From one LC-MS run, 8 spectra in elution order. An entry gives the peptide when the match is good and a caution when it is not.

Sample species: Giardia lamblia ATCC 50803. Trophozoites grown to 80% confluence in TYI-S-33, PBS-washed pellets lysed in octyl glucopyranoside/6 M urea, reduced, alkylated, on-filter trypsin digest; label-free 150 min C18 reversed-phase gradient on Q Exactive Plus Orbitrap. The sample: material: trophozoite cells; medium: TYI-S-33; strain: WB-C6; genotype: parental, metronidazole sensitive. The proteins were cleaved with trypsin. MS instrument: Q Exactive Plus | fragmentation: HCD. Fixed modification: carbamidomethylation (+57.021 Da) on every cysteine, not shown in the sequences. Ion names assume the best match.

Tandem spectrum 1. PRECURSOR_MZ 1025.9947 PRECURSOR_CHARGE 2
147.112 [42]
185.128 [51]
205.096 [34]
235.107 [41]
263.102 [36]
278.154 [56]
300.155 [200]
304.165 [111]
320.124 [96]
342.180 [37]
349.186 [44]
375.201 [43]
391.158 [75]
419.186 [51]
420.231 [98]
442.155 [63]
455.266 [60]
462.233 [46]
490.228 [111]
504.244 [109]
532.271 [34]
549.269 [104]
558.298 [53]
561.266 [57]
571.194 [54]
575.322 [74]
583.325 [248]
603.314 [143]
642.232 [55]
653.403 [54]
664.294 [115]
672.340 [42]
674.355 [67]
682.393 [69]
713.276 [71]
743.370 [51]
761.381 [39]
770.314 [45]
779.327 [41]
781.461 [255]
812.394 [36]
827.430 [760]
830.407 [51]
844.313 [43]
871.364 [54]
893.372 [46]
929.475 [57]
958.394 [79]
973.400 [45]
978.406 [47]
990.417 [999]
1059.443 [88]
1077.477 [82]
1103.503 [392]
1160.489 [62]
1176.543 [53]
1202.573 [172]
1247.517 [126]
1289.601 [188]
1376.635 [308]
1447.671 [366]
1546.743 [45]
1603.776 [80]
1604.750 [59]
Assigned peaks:
147.11: y1
185.13: b2
205.10: int(FG)
235.11: int(DF-CO)
263.10: int(DF)
278.15: y2
300.16: b3
304.17: int(FGV)
320.12: int(DFG)
349.19: y3
375.20: int(FGVA)
391.16: int(ADFG)
420.23: y4
442.16: int(PNDD)
504.24: b5
549.27: y5
575.32: a6
603.31: b6
642.23: int(PNDDEA)
664.29: y6
674.36: b7
743.37: b8-H2O
761.38: b8
779.33: y7
830.41: b9-H2O
893.37: y8
929.48: b10-H2O
973.40: y9-NH3
990.42: y9
1103.50: y10
1202.57: y11
1289.60: y12
1376.64: y13
1447.67: y14
1546.74: y15
1603.78: y16
Ranking:
1. LADFGVASSVLPNDDEAAMK as its M+1 isotope (secure)
PTMs: none
Bonds covered: 18 of 19
Precursor neutral mass: 2049.975 Da (M+1 peak)
Stretches of unproven order: L1-A2

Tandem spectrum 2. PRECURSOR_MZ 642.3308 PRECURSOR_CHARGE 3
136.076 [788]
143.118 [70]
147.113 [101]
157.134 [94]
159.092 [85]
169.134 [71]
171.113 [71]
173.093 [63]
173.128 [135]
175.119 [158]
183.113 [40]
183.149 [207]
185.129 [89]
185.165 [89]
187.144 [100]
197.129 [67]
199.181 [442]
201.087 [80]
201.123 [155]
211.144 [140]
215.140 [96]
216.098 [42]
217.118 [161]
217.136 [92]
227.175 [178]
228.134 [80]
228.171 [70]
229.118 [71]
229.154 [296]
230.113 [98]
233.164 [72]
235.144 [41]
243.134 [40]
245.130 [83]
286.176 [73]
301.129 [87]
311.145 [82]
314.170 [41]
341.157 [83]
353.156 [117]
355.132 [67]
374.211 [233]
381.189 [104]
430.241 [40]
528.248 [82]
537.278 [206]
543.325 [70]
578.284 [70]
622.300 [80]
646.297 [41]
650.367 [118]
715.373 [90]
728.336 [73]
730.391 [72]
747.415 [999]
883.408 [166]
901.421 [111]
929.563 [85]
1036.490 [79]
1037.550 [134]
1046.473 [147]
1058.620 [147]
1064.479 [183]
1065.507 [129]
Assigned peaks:
136.08: Imm-Y
175.12: y1
301.13: b2
374.21: y6++
537.28: y4
646.30: b5
650.37: y5
730.39: y6-NH3
747.42: y6
883.41: b8-H2O
901.42: b8
1036.49: a9
1046.47: b9-H2O
1064.48: b9
Ranking:
1. YHPFTPASYIPLFQSR as its M+1 isotope (secure)
PTMs: none
Bonds covered: 8 of 15
Precursor neutral mass: 1923.971 Da (M+1 peak)
Stretches of unproven order: Y1-H2, P3-T5, P6-S8, F13-S15

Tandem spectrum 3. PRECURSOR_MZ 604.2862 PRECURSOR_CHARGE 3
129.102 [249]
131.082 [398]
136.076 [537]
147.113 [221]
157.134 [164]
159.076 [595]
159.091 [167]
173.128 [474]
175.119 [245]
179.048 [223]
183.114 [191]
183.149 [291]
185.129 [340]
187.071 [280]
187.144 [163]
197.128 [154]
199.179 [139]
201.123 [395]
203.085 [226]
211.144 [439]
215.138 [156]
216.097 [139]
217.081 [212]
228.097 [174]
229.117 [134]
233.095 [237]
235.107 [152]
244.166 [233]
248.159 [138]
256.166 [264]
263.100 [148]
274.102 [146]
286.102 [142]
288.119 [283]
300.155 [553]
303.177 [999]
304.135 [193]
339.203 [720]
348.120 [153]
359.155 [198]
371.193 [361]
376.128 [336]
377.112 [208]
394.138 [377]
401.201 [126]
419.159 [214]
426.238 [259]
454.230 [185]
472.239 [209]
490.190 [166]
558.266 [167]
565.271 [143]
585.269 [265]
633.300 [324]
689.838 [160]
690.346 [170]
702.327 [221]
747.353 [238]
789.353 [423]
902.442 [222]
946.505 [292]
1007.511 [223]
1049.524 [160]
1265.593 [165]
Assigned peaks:
131.08: a2
159.08: b2
175.12: y1
216.10: int(GSA)
228.10: b3-H2O
274.10: int(SAD)
300.16: int(ADL)
303.18: y2
565.27: y4
633.30: y10++
689.84: y11++
690.35: y11++ isotope
702.33: y5
747.35: y12++
789.35: y6
902.44: y7
1049.52: y8
1265.59: y10
Ranking:
1. TGSADLSEFLSHFDQR as its M+1 isotope (secure)
PTMs: none
Bonds covered: 11 of 15
Precursor neutral mass: 1809.837 Da (M+1 peak)
Stretches of unproven order: T1-G2, S3-A4, S7-E8, F13-D14

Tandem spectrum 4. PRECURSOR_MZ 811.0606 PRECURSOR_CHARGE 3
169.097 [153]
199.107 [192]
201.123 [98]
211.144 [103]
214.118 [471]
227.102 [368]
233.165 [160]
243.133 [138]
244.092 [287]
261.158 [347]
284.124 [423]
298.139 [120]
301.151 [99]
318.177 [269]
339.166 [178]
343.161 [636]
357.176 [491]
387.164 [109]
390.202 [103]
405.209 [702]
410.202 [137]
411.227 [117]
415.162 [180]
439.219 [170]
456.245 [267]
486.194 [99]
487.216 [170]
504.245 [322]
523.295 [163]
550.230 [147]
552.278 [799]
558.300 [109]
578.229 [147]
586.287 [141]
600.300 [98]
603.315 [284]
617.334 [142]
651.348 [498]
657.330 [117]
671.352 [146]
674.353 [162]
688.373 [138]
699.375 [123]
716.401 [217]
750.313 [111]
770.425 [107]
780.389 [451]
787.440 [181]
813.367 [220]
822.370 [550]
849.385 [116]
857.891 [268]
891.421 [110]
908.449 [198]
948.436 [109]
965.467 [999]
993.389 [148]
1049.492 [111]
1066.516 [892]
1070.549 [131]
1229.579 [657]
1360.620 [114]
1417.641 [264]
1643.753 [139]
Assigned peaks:
169.10: int(AP)
199.11: int(PE-CO)
214.12: b2
227.10: int(PE)
243.13: int(EL)
244.09: int(NE)
261.16: y2
284.12: int(PEG)
298.14: int(APE)
301.15: y3-NH3
318.18: y3
339.17: int(NEL-H2O)
343.16: b3
357.18: int(NEL)
390.20: int(ELF)
405.21: y4
411.23: int(IAPE)
415.16: int(PEGM)
439.22: b4-NH3
456.25: b4
504.25: int(NELF)
552.28: y5
578.23: int(PEGMY)
586.29: b5-NH3
603.32: b5
651.35: y6
699.38: b6-NH3
716.40: b6
780.39: y7
787.44: b7
813.37: y15-H2O++
822.37: y15++
849.39: y16-NH3++
857.89: y16++
891.42: y8-NH3
908.45: y8
948.44: y9-NH3
965.47: y9
1049.49: y10-NH3
1066.52: y10
1070.55: b10
1229.58: y11
1360.62: y12
1417.64: y13
Ranking:
1. VNELFIAPEGMYTGQEVFSGNK as its M+1 isotope (secure)
PTMs: none
Bonds covered: 18 of 21
Precursor neutral mass: 2430.160 Da (M+1 peak)
Stretches of unproven order: V1-N2, P8-E9, N21-K22

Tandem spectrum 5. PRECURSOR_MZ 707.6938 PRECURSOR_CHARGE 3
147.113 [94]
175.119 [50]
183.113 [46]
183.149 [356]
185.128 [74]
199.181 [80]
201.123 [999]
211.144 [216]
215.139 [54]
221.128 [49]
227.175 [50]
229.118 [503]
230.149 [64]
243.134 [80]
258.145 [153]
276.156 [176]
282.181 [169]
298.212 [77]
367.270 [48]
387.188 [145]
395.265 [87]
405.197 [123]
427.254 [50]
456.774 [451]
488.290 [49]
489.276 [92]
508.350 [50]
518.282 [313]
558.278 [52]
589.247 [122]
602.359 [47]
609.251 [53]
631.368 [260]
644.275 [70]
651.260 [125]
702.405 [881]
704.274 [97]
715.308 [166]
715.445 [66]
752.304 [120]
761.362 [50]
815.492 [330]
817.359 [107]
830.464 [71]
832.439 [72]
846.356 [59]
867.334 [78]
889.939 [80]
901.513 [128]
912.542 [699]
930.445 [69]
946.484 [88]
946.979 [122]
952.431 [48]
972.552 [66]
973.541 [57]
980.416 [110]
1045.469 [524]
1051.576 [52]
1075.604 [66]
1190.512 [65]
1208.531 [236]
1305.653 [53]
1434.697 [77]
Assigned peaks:
147.11: y1
183.15: int(PI-CO)
185.13: int(IA)
199.18: int(LL-CO)
201.12: a2
211.14: int(PI)
215.14: int(LE-CO)
227.18: int(LL)
229.12: b2
230.15: int(TK)
243.13: int(LE)
258.15: y2-H2O
276.16: y2
282.18: int(PIA)
298.21: int(IAI)
387.19: y3-H2O
395.27: int(PIAI)
405.20: y3
427.25: int(AILE)
456.77: y8++
508.35: int(PIAIL)
518.28: y4
558.28: b5
631.37: y5
702.41: y6
815.49: y7
889.94: y15++
912.54: y8
930.45: b8
946.48: y16++
946.98: y16++ isotope
1045.47: b9
1075.60: y9
1190.51: b10-H2O
1208.53: b10
1305.65: y11
1434.70: y12
Ranking:
1. DLLDTKEDDYPIAILEEK as its M+1 isotope (secure)
PTMs: none
Bonds covered: 15 of 17
Precursor neutral mass: 2120.060 Da (M+1 peak)
Stretches of unproven order: D1-L2, D4-T5

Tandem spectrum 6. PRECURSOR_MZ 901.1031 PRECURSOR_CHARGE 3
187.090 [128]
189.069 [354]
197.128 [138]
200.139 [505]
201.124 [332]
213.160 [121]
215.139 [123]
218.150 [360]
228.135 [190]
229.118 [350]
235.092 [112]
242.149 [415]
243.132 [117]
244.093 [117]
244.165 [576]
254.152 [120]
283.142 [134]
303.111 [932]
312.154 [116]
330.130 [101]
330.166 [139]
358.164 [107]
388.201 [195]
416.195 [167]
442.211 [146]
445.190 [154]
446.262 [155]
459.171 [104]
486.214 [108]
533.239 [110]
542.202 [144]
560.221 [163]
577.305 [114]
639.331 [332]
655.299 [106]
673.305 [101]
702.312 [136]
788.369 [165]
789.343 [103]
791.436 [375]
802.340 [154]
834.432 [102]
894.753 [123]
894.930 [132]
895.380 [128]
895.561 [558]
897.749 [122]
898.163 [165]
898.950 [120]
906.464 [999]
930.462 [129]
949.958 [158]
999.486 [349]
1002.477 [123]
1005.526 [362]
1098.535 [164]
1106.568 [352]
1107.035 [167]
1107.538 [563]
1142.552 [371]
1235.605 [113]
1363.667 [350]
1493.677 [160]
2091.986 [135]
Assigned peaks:
189.07: b2
197.13: int(TL-H2O)
200.14: y2-H2O
201.12: y2-NH3
215.14: int(TL)
218.15: y2
228.14: int(NI)
229.12: int(DI)
303.11: b3
312.15: int(ETV-H2O)
330.17: int(ETV)
388.20: a4
416.20: b4
445.19: int(ETVD)
446.26: y4
577.31: y5
788.37: b15-H2O++
791.44: y7
894.75: precursor-NH3+++
906.46: y8
949.96: y17++
1005.53: y9
1098.54: y20-NH3++
1106.57: y10
1107.04: y20++
1107.54: y20++ isotope
1142.55: y21++
1235.61: y11
1363.67: y13
Ranking:
1. GMNIANSLYDKEGAETVDTLMDIAK as its M+2 isotope (secure)
PTMs: none
Bonds covered: 14 of 24
Precursor neutral mass: 2700.287 Da (M+2 peak)
Stretches of unproven order: G1-M2, N6-L8, Y9-E12, G13-A14, T19-L20, D22-I23, A24-K25

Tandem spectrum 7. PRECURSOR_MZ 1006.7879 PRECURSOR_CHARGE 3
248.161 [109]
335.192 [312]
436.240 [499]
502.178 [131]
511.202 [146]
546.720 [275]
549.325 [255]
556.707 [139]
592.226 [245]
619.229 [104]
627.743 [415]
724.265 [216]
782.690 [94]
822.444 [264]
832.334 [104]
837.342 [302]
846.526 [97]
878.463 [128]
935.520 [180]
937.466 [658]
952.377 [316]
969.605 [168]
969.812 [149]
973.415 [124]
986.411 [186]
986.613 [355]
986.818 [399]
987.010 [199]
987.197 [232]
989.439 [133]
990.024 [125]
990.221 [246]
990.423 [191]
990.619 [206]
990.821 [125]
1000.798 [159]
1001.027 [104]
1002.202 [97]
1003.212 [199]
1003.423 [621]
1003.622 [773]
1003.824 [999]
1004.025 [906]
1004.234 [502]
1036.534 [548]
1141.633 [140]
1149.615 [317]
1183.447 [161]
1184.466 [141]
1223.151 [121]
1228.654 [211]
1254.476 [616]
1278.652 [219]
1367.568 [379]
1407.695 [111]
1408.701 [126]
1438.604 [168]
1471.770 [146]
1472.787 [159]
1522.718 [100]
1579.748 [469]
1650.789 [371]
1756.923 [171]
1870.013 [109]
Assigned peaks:
248.16: y2
335.19: y3
436.24: y4
549.33: y5
556.71: b10++
592.23: b11++
619.23: b12-NH3++
627.74: b12++
724.27: b7
822.44: y7
837.34: b8
937.47: y8
952.38: b9
1036.53: y9
1149.62: y10
1183.45: b11
1254.48: b12
1278.65: y11
1367.57: b13
1407.70: y12
1408.70: y12 isotope
1438.60: b14
1522.72: y13
1579.75: y14
1650.79: y15
Ranking:
1. N[Deamidated]GDHNNALDCAAIAGDEELVDCILTSTK as its M+1 isotope (uncertain)
2. NGDHN[Deamidated]NALDCAAIAGDEELVDCILTSTK as its M+1 isotope (outside chance)
3. NGDHNN[Deamidated]ALDCAAIAGDEELVDCILTSTK as its M+1 isotope (outside chance)
Precursor neutral mass: 3017.342 Da (M+1 peak)

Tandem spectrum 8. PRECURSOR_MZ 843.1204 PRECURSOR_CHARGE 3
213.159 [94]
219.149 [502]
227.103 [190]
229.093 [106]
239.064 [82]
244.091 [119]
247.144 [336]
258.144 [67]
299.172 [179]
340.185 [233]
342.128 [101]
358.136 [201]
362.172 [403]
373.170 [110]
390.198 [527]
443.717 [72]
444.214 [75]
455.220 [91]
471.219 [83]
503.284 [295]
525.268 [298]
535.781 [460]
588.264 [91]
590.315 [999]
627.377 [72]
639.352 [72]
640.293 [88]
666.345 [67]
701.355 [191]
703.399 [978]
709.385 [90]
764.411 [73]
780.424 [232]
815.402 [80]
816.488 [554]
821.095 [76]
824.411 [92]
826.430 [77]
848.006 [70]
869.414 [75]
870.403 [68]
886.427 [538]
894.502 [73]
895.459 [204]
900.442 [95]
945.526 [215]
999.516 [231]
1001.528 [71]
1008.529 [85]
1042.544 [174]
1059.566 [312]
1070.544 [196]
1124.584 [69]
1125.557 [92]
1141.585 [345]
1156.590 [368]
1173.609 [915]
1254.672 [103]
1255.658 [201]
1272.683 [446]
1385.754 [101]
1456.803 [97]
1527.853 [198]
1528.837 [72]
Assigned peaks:
213.16: int(LV)
219.15: a2
227.10: int(PE)
229.09: int(NN)
244.09: int(NE)
247.14: b2
258.14: y2-H2O
299.17: int(INA)
340.19: int(PEI)
342.13: int(DPE)
358.14: int(NNE)
362.17: b3
373.17: y3-NH3
390.20: y3
471.22: int(NNEI)
503.28: y4
525.27: int(PEINA)
588.26: b5
590.32: y5
701.36: b6
703.40: y6
764.41: y14++
815.40: b7
816.49: y7
869.41: b8-NH3
886.43: b8
945.53: y8
999.52: b9
1042.54: y9-NH3
1059.57: y9
1070.54: b10
1141.59: b11
1156.59: y10-NH3
1173.61: y10
1254.67: b12
1255.66: y11-NH3
1272.68: y11
1385.75: y12
1456.80: y13
1527.85: y14
Ranking:
1. VFDPEINAIAALVNNEILSLNEK as its M+1 isotope (secure)
PTMs: none
Bonds covered: 18 of 22
Precursor neutral mass: 2526.339 Da (M+1 peak)
Stretches of unproven order: V1-F2, P4-E5, N21-K23